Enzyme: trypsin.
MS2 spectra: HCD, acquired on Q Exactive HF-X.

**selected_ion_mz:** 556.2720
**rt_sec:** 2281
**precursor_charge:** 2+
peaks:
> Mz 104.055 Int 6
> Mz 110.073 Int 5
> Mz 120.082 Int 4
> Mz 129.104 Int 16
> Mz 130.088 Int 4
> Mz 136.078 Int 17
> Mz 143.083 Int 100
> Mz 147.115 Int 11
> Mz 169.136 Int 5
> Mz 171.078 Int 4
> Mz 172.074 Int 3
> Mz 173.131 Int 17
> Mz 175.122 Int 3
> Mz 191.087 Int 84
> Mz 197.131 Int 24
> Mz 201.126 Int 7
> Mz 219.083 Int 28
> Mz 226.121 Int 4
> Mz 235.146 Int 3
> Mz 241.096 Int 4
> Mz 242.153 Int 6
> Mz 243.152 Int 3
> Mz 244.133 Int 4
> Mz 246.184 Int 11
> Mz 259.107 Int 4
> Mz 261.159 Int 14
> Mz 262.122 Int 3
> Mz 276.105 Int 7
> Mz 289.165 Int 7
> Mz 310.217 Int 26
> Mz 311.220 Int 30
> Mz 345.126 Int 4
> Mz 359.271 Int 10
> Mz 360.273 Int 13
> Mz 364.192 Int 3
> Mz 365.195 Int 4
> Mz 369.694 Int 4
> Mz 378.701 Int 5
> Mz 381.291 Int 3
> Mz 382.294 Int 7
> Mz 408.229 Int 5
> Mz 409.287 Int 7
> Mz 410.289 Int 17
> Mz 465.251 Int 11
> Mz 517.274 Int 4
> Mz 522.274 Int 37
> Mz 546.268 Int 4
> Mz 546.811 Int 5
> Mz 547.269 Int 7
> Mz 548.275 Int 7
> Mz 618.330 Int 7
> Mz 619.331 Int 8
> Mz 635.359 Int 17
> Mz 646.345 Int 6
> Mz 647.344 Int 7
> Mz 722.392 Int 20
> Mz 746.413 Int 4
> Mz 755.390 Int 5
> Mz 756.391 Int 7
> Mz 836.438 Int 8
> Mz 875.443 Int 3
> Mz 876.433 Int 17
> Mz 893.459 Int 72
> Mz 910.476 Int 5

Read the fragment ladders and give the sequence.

The precursor's neutral mass is 1110.529 Da, given m/z 556.2720 and charge 2+.

The y ladder begins at 19.018 (water plus a proton) and is read from the C-terminus:
y1 147.115: +128.097 = K
y2 261.159: +114.044 = N
y3 408.229: +147.070 = F
y4 465.251: +57.022 = G
y5 522.274: +57.023 = G
y6 635.359: +113.085 = L/I
y7 722.392: +87.033 = S
y8 836.438: +114.046 = N
y9 893.459: +57.021 = G
From the last y ion to the intact peptide (MH+): 218.08 = perhaps A + M(+15.99), or M + S (order unknown)

b series, N-terminal end first, starting from the mass of a proton (1.007):
b2 219.083: +218.076 = perhaps A + M(+15.99), or M + S (order unknown)
b3 276.105: +57.022 = G

These steps get as far as {218.076}GNSLGGFNK, leaving the gaps open. Leu and Ile weigh the same, so both are written L.

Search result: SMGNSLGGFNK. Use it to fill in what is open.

Gap 218.076 -> SM (218.073)
Whole peptide: calculated 1110.513 Da, measured 1110.529.

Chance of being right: 99%
Matched peaks: 104.06 = imm M, 120.08 = imm F, 129.10 = y1-H2O, 130.09 = y1-NH3, 147.12 = y1, 172.07 = GN internal, 173.13 = SL-CO internal, 191.09 = a2, 201.13 = SL internal, 219.08 = b2, 241.10 = GNS-H2O internal, 244.13 = y2-NH3, 259.11 = GNS internal, 261.16 = y2, 262.12 = FN internal, 276.11 = b3, 408.23 = y3, 465.25 = y4, 522.27 = y5, 547.27 = precursor-H2O++, 618.33 = y6-NH3, 635.36 = y6, 722.39 = y7, 836.44 = y8, 875.44 = y9-H2O, 876.43 = y9-NH3, 893.46 = y9